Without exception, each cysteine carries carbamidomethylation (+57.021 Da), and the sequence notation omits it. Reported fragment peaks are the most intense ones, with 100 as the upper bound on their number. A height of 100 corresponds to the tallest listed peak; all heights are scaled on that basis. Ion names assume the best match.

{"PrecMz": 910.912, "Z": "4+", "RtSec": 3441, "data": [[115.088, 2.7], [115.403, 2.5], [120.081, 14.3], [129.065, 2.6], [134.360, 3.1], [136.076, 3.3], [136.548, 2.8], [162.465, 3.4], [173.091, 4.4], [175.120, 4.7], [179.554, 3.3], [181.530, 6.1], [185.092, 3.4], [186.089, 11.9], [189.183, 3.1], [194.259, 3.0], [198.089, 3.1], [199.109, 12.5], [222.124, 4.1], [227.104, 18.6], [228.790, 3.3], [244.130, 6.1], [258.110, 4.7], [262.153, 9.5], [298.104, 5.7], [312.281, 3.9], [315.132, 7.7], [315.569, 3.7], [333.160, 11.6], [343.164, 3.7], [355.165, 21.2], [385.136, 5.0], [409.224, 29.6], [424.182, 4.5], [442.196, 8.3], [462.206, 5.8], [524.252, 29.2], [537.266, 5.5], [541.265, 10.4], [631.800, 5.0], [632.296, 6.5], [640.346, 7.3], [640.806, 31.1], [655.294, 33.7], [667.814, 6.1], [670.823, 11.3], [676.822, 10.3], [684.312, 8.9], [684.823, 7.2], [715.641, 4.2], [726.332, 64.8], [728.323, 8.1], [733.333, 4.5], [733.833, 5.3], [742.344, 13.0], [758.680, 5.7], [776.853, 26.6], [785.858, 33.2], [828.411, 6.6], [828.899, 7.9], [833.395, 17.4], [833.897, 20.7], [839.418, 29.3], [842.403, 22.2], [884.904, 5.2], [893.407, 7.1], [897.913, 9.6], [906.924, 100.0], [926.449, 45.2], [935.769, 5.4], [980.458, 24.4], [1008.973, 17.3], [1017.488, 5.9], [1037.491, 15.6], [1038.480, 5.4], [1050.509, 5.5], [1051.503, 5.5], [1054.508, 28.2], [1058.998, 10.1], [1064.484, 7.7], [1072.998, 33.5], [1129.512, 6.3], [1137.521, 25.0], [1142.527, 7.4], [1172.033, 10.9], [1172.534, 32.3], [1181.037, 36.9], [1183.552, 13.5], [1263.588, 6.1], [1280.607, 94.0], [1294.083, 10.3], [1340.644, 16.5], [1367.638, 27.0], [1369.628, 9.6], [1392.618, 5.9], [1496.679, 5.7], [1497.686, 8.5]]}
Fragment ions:
906.924  b16++
1280.607  y11
726.332  y6
926.449  y8
1181.037  b21++
655.294  y5
1072.998  b19++
785.858  b14++
1172.534  b21-NH3++
640.806  y11++
409.224  y3
839.418  y7
524.252  y4
1054.508  y9
1367.638  y12
776.853  b14-H2O++
1137.521  b20++
980.458  b17++
842.403  b15++
355.165  int PEQ
833.897  b15-H2O++ M+1
227.104  int PE
833.395  b15-H2O++
1008.973  b18++
1037.491  y9-NH3
120.081  immonium F
1183.552  y10
742.344  b13++
199.109  b2
186.089  int GQ
333.160  int FGQ
1172.033  b21-H2O++
541.265  b5
676.822  b12++
1294.083  b23++
897.913  b16-H2O++
262.153  y2
1497.686  y13 M+1
442.196  int QESP
315.132  int GQE
1064.484  b19-NH3++
632.296  y11-NH3++
667.814  b12-H2O++
1263.588  y11-NH3
1392.618  b25-H2O++
462.206  int EFGQ
758.680  b20+++
1496.679  y13
1050.509  b9
733.833  b13-NH3++
631.800  y11-H2O++
175.120  y1
258.110  int EQ
733.333  b13-H2O++
343.164  int VQD
185.092  int SP
Assignment: TPVQDHRSEQSSMSIEFGQESPEQSLAMDFSR [confident, 99%]
Calculated monoisotopic mass: 3639.6206 Da | Explained intensity: 83% | Bonds covered: 23 of 31 | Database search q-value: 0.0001 | Protein match: Microtubule-associated protein 1B (MAP1B, P46821) | Taxon: Homo sapiens | Observed mass: 3639.619 Da

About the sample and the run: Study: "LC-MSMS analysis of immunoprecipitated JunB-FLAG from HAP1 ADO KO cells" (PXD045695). Taxonomy: Homo sapiens. Sample details: strain: HAP1; material: cells; genotype: ADO knockout, transfected with JUNB-FLAG plasmid; health: chronic myelogenous leukemia derived cell line; treatment: non-targeting control siRNA; dose: 25 nM siRNA; medium: IMDM; extract: JUNB-FLAG immunoprecipitation (Flag-Trap), Arg-C digest. Instrument used: Orbitrap Eclipse. Fragmentation used: HCD.